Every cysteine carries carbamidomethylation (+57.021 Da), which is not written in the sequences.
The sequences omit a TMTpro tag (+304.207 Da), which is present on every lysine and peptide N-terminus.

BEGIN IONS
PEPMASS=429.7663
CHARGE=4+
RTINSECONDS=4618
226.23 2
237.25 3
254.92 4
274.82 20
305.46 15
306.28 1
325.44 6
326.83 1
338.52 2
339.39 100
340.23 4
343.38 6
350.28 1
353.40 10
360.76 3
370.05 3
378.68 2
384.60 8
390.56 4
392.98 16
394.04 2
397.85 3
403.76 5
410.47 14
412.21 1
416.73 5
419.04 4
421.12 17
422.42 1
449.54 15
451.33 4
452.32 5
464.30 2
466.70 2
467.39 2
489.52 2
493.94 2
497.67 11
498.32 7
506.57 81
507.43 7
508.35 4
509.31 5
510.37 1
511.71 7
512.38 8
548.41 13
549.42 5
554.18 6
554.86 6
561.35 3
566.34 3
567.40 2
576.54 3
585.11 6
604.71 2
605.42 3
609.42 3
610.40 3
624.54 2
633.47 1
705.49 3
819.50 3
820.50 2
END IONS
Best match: unknown

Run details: Species: Homo sapiens. The sample: strain: HEK293T; material: cell lysate, soluble fraction after heating; treatment: thermal gradient 42-62 °C (PISA); fraction: 3. Digest: trypsin. Note that the data were acquired on Orbitrap Eclipse with CID fragmentation. MS2 resolution: low (0.5 m/z tolerance).